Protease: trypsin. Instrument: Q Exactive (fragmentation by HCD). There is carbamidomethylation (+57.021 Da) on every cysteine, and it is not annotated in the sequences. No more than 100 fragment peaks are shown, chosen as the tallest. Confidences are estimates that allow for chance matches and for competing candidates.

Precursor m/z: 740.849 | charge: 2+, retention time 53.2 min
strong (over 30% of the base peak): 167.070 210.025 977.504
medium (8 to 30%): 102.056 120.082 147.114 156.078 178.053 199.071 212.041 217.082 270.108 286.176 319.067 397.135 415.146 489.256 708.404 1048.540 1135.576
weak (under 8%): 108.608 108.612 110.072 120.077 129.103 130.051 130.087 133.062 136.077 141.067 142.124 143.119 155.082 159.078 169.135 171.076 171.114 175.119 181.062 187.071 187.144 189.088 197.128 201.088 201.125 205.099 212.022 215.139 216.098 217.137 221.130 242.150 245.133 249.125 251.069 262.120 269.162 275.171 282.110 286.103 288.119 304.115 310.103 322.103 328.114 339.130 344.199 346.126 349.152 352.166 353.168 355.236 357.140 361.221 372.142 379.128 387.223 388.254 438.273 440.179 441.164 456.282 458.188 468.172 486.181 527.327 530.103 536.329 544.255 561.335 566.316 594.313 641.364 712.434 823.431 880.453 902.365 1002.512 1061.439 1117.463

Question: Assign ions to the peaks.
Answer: 977.504 is y9, 120.082 is imm(F), 489.256 is y9^2+, 199.071 is b2-H2O, 708.404 is y6, 102.056 is a1, 217.082 is b2, 1048.540 is y10, 270.108 is int. PGD, 1135.576 is y11, 415.146 is b4-H2O, 328.114 is b3-H2O, 880.453 is y8, 175.119 is y1, 486.181 is b5-H2O, 288.119 is int. ESA, 387.223 is int. SLSV, 286.103 is int. SES-H2O, 561.335 is y5, 823.431 is y7, 189.088 is a2, 361.221 is y3, 346.126 is b3, 304.115 is int. SES

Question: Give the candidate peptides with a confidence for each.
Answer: ESESAPGDFSLSVR
ID confidence: confident, 99%

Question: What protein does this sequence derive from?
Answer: Uncharacterized protein (PLOB_00004700, A0ABN8N6X9), residues 87 to 100.

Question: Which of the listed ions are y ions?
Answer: y1, y3, y5, y6, y7, y8, y9, y10 and y11.